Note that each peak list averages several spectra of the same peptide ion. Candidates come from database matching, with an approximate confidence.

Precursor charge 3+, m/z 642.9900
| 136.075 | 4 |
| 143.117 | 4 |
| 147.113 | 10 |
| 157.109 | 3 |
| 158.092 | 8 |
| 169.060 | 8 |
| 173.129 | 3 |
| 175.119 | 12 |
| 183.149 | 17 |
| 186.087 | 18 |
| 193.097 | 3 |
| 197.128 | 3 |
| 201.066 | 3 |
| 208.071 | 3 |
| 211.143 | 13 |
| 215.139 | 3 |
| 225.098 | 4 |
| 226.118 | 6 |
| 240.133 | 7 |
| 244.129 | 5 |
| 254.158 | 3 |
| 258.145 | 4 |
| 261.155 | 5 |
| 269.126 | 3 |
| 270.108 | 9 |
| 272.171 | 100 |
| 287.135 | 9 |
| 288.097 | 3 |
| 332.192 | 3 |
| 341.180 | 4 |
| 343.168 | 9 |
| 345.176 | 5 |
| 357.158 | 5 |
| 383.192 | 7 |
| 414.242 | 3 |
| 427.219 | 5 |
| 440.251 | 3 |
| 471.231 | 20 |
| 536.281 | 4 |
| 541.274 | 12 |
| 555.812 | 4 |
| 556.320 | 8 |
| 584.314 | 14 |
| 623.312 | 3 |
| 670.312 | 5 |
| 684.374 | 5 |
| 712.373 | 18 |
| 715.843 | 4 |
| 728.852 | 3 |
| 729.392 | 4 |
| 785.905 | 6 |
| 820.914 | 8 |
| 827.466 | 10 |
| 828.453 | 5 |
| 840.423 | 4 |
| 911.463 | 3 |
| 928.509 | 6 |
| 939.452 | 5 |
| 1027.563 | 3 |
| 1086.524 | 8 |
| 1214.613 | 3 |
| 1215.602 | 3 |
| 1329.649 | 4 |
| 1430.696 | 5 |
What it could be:
#1 NATPITNKF(deam)TNTSGFANK [99%]
Mods: deamidation on F9 | Chemical formula: C84H131N23O29 | Matched intensity: 29% | Backbone bonds with an ion: 12 of 17 | Protein match: Outer membrane porin F (ompF, P02931) | Taxon: Escherichia coli
Peak assignments: 147.113 [y1]; 158.092 [a2]; 169.060 [b2-NH3]; 186.087 [b2]; 240.133 [y4++]; 244.129 [y2-NH3]; 261.155 [y2]; 269.126 [b3-H2O]; 270.108 [b3-NH3]; 287.135 [b3]; 332.192 [y3]; 536.281 [y5]; 623.312 [y6]; 684.374 [a7]; 712.373 [b7]; 715.843 [y13++]; 820.914 [y15++]; 939.452 [y9]; 1215.602 [y11]; 1329.649 [y12]; 1430.696 [y13]

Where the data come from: This one is from Escherichia coli. Frag. method: HCD.